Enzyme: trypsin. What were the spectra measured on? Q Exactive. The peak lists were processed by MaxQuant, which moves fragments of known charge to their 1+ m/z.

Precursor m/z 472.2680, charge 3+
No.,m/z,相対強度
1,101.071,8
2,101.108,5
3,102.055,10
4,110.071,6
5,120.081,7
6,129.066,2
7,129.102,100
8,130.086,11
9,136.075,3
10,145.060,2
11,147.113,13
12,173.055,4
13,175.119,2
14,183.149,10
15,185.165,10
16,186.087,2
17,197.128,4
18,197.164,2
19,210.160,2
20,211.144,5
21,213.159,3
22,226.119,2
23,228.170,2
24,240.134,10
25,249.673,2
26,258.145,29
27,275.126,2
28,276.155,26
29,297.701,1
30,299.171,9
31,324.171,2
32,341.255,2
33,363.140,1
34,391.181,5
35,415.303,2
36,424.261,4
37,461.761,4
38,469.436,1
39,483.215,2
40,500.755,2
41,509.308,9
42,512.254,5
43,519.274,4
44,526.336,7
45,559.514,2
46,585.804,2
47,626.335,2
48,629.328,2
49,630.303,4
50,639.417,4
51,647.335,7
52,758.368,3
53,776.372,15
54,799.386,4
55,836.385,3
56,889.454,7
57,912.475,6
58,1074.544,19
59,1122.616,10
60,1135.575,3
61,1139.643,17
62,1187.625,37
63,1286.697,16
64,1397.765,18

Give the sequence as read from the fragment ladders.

Precursor m/z = 472.2680, charge = 3+, neutral mass = 1413.782 Da.

y ions: C-terminus first, starting mass water plus a proton (19.018):
y1 147.113: +128.095 = K
y2 276.155: +129.042 = E
y3 391.181: +115.026 = D
y4 519.274: +128.093 = K
y5 647.335: +128.061 = Q
y6 776.372: +129.037 = E
y7 889.454: +113.082 = L/I
y9 1074.544: +185.090 = a gap (could be A + N, or G + Q, in either order)
y10 1187.625: +113.081 = L/I
y11 1286.697: +99.072 = V
Mass difference, last y ion to MH+: 128.09 = K

The b ions, taken from the N-terminus, build up from a proton (1.007):
b2 228.170: +227.163 = a gap (could be K + V, in either order)
b3 341.255: +113.085 = L/I
b5 526.336: +185.081 = a gap (could be A + N, or G + Q, in either order)
b6 639.417: +113.081 = L/I
b(n) 1139.643: +500.226 = a gap (residues unknown)
What is left from the last b ion to MH+ less water: 257.14 = a gap (could be A + W, or E + K, or R + T, in either order)

From these steps alone: KVL(185.081 Da)LEQKDEK. Any L could be I.

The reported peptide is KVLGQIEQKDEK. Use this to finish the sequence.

- GQ: calculated 185.080, observed 185.081
Its calculated mass is 1413.783 Da, and the precursor gives 1413.782.

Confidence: 0.99
Fragment matches:
101.071,imm Q
101.108,a1
102.055,imm E
129.102,y1-H2O
130.086,y1-NH3
147.113,y1
185.165,int(VL-CO)
186.087,int(GQ)
210.160,b2-H2O
211.144,b2-NH3
213.159,int(VL)
228.170,b2
258.145,y2-H2O
276.155,y2
299.171,int(LGQ)
324.171,y5²⁺
341.255,b3
391.181,y3
500.755,y8-NH3²⁺
509.308,b5-NH3
519.274,y4
526.336,b5
585.804,y10-NH3²⁺
626.335,b11-NH3²⁺
629.328,y5-H2O
630.303,y5-NH3
639.417,b6
647.335,y5
758.368,y6-H2O
776.372,y6
889.454,y7
1074.544,y9
1122.616,b10-NH3
1139.643,b10
1187.625,y10
1286.697,y11